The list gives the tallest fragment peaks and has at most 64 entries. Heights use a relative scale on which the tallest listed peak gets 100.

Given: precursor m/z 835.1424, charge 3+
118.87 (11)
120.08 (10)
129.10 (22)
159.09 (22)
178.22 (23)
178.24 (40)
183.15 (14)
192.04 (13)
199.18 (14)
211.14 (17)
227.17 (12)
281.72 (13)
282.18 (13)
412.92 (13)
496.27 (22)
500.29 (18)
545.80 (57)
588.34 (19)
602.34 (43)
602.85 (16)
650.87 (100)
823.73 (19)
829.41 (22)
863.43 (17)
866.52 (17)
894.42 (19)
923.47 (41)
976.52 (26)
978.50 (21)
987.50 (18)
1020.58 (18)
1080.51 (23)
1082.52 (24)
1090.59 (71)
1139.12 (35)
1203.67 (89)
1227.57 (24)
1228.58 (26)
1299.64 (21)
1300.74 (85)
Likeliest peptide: unidentified
Observed mass: 2502.405 Da

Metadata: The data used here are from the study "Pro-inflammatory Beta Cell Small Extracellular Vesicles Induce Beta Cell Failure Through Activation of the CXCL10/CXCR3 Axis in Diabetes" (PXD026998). organism=Mus musculus. Conditions of this sample: strain: MIN6; material: small extracellular vesicles from beta cells; treatment: pro-inflammatory cytokines. enzyme=trypsin. Acquisition: HCD on Orbitrap Fusion Lumos.